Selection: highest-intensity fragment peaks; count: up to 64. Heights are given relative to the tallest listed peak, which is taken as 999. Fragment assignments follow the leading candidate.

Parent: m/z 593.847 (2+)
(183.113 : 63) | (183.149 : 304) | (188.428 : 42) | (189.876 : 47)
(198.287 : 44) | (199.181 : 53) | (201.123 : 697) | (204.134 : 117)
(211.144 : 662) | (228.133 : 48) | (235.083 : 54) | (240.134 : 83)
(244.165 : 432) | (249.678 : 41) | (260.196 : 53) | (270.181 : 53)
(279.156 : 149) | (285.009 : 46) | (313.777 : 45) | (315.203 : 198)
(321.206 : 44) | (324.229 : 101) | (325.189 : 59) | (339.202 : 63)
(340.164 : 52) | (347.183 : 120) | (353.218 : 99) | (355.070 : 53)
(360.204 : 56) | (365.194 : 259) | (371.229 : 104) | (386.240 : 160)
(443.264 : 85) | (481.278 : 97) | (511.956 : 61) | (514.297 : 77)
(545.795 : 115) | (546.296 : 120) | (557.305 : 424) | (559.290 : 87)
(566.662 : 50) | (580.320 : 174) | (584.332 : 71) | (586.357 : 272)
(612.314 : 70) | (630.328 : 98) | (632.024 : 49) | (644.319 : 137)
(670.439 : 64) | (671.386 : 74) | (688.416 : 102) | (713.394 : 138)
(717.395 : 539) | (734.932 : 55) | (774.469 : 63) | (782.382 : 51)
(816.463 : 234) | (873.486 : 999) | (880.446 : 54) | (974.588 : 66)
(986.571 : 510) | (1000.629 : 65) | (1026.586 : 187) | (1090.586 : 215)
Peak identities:
ion	m/z
y2 +PK	244.17
y3 +A	315.20
y4 +A	386.24
y6 +SL	586.36
y7 +M	717.40
y8 +V	816.46
y9 +G	873.49
y10 +I	986.57
b2 +SI	201.12
b4 +IG	371.23
b2-H2O	183.11
b4-H2O	353.22
internal AAP	240.13
internal IGV	270.18
Top hit: SIIGVMSLAAPK (0.99)
Formula: C53H95N13O15S; Theoretical neutral mass: 1185.6791 Da; Explained intensity: 45%; Order not fixed by the main ion series: S1-I2, S7-L8, P11-K12

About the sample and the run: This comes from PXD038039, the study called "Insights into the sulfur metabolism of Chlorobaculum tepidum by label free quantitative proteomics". Sample species: Chlorobaculum tepidum TLS. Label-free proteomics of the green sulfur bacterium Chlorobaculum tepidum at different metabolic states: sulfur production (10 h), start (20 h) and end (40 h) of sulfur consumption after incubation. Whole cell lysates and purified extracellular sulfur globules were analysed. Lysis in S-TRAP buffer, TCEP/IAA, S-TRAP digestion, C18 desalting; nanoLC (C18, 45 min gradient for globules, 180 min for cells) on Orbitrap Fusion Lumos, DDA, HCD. Sample details: material: whole cell lysate; time: 40 hours post incubation. Digestion was done with trypsin. Peptides were fragmented with HCD.